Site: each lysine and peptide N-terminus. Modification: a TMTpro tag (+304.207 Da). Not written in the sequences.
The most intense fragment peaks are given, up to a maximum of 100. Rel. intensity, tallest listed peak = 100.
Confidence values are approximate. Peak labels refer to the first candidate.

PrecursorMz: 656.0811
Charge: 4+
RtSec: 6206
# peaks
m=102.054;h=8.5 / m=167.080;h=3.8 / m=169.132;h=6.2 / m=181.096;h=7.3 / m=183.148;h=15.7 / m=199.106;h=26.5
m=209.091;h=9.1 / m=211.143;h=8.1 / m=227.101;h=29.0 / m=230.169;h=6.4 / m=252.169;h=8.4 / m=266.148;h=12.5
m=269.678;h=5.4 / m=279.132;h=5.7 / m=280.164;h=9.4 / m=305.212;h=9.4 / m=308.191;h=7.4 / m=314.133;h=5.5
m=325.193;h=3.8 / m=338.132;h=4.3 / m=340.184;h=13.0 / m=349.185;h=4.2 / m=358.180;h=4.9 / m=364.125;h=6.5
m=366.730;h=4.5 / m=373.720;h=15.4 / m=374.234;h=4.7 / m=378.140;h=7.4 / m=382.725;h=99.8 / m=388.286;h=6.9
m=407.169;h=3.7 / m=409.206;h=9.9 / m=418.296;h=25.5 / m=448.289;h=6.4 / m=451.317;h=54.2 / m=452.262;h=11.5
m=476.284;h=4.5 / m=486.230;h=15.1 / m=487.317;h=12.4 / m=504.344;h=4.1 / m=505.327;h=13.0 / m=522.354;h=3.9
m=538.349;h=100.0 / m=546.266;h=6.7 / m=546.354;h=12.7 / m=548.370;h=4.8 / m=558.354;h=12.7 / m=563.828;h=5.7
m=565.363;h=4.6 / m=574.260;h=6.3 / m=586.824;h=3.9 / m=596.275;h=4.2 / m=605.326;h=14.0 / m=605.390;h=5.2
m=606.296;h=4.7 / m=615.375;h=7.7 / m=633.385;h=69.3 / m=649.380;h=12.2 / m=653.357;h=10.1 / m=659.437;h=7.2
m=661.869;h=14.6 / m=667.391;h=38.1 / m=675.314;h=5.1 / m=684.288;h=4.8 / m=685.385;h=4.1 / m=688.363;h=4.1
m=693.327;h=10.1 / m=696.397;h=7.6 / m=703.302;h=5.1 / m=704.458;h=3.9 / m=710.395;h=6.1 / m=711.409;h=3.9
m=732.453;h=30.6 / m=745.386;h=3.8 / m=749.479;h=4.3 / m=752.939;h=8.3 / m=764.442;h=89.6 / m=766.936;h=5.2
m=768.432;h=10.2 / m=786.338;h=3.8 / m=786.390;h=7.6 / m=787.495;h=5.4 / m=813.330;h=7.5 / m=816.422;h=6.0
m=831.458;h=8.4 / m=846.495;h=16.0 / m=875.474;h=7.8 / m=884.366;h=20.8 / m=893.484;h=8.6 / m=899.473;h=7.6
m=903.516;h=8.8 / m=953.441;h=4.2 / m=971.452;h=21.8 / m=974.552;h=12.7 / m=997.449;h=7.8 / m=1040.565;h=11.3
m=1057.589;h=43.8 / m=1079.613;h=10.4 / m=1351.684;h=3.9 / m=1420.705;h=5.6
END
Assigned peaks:
451.317: y1
538.349: y2
269.678: y2(2+)
667.391: y3
764.442: y4
382.725: y4(2+)
893.484: y5
418.296: b1
505.327: b2
633.385: b3
732.453: b4
846.495: b5
903.516: b6
974.552: b7
1351.684: b10
649.380: y3-18
325.193: y3-18(2+)
373.720: y4-18(2+)
875.474: y5-18
586.824: y8-98(2+)
487.317: b2-18
615.375: b3-18
1057.589: b8-98
1420.705: b11-98
605.390: a3
704.458: a4
183.148: int(PI-28)
199.106: int(EP-28)
209.091: int(EP-18)
211.143: int(PI)
227.101: int(EP)
314.133: int(PES)
340.184: int(PIE)
364.125: int(PVS(ph))
378.140: int(T(ph)PV)
574.260: int(PVS(ph)PI)
703.302: int(PVS(ph)PIE)
102.054: E immonium
305.212: tag ion
What it could be:
1. LSQVNGAT(ph)PVS(ph)PIEPESK (prob. 98%)
Elemental formula: C96[13C]14H185N23[15N]4O41P2 | Theoretical neutral mass: 2620.3048 Da | Share of listed intensity explained: 65% | Measured neutral mass: 2620.295 Da | Stretches of unproven order: T8-V10, S11-I13

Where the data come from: Phosphoproteomics runs (pSer/pThr/pTyr) of TMT-labelled multiplexed samples, acquired in several TMT batches, each fractionated before LC-MS. TMT-labelled peptides enriched for phosphopeptides (pS/pT/pY), fractionated, analysed by LC-MS with a 180 min gradient. Sample details: fraction: 5. The proteins were cleaved with trypsin. Method used for fragmentation: HCD.